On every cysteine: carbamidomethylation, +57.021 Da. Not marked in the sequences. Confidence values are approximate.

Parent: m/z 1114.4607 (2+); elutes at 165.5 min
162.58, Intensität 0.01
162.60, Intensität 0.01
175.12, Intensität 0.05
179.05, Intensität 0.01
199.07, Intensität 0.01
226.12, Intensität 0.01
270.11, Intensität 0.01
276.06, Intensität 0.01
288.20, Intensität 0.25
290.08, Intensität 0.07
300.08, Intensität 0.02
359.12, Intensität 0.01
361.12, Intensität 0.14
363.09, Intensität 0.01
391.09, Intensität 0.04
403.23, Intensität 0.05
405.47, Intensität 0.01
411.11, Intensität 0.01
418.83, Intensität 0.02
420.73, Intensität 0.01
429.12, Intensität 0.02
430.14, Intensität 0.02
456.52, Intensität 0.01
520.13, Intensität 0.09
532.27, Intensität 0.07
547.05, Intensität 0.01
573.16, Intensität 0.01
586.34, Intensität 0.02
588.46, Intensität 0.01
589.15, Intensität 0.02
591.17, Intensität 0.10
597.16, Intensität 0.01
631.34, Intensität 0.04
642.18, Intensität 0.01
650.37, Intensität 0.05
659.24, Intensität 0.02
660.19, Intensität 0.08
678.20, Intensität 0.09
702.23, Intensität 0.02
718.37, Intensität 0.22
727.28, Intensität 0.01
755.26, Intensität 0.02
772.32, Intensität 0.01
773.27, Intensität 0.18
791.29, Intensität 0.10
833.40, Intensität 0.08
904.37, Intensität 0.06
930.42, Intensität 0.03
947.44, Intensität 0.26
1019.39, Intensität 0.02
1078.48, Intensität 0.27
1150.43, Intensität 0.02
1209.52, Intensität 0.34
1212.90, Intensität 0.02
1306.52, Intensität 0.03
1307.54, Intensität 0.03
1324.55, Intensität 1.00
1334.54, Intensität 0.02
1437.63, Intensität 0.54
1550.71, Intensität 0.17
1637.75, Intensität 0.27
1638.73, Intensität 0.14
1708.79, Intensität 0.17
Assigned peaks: y1+ (175.12), y2+ (288.20), y3+ (403.23), y4+ (532.27), y5+ (631.34), y6+ (718.37), y7+ (833.40), y8+ (947.44), y9+ (1078.48), y10+ (1209.52), y11+ (1324.55), y12+ (1437.63), y13+ (1550.71), y14+ (1637.75), y15+ (1708.79), b3+ (391.09), b4+ (520.13), b5+ (591.17), b6+ (678.20), b7+ (791.29), b8+ (904.37), b9+ (1019.39), b10+ (1150.43), y8-NH3+ (930.42), y11-H2O+ (1306.52), b5-H2O+ (573.16), b6-H2O+ (660.19), b7-H2O+ (773.27), a3+ (363.09), int(DC) (276.06), int(CE) (290.08), int(CEA) (361.12)
ID: N[Deamidated]DCEASLIDMMNDSVEDLR
Match probability: 99%
Monoisotopic mass: 2226.9079 Da | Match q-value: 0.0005

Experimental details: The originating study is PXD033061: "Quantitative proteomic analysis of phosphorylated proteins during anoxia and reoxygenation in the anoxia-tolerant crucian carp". Material from Carassius carassius was analysed. Conditions of this sample: material: brain; extract: phosphopeptides (TiO2 enrichment). Protease: trypsin. MS instrument: Q Exactive.